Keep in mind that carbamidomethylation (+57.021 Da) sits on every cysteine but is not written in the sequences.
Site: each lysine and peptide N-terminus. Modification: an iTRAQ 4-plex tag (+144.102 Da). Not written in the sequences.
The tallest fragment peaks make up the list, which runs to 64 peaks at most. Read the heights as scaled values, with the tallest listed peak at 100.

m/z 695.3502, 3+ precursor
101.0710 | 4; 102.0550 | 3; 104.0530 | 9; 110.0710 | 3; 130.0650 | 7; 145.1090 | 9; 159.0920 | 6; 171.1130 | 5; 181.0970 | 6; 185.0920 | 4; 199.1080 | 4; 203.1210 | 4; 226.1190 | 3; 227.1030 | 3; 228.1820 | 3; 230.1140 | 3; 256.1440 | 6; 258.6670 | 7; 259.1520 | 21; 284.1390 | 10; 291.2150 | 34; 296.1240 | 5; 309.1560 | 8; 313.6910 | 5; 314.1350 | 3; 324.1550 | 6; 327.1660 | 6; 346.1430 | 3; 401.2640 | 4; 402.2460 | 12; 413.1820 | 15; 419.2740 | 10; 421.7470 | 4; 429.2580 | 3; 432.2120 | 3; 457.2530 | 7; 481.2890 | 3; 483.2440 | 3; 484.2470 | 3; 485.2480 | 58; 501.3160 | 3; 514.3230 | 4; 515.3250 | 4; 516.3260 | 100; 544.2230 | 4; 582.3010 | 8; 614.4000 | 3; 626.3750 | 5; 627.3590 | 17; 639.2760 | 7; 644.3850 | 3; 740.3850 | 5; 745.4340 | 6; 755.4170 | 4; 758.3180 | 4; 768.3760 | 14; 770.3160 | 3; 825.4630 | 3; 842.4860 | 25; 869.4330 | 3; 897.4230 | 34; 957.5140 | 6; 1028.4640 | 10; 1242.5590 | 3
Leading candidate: NPEPWEMVDPTQPQK (0.99)
Formula: C87[13C]6H142N22[15N]2O28S
Precursor error: -0.0 ppm
Explained intensity: 90%
Species: Mus musculus
Neutral mass: 2083.029 Da
Order not shown by the fragments: P2-E3
Peak annotations: imm(Q) (101.0710); imm(E) (102.0550); imm(M) (104.0530); cleaved tag (145.1090); imm(W) (159.0920); internal PT-28 (171.1130); internal PT-18 (181.0970); internal PT (199.1080); internal QP (226.1190); internal PE (227.1030); internal TQ (230.1140); internal PW-28 (256.1440); y3(2+) (258.6670); b1 (259.1520); internal PW (284.1390); y1 (291.2150); internal DPT-18 (296.1240); internal PTQ-18 (309.1560); internal DPT (314.1350); internal PEP (324.1550); internal PTQ (327.1660); internal MVD (346.1430); y2-18 (401.2640); y2-17 (402.2460); internal EPW (413.1820); y2 (419.2740); y6(2+) (421.7470); a3 (457.2530); b3 (485.2480); y3 (516.3260); internal PWEM (544.2230); b4 (582.3010); y4-18 (626.3750); y4-17 (627.3590); internal PEPWE (639.2760); y4 (644.3850); a5 (740.3850); y5 (745.4340); internal PWEMVD (758.3180); b5 (768.3760); internal PEPWEM (770.3160); y6-17 (825.4630); y6 (842.4860); a6 (869.4330); b6 (897.4230); y7 (957.5140); b7 (1028.4640); b9 (1242.5590)

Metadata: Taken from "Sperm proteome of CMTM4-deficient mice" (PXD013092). Sample from Mus musculus. The enzyme used for digestion was trypsin. Spectrometer: Q Exactive.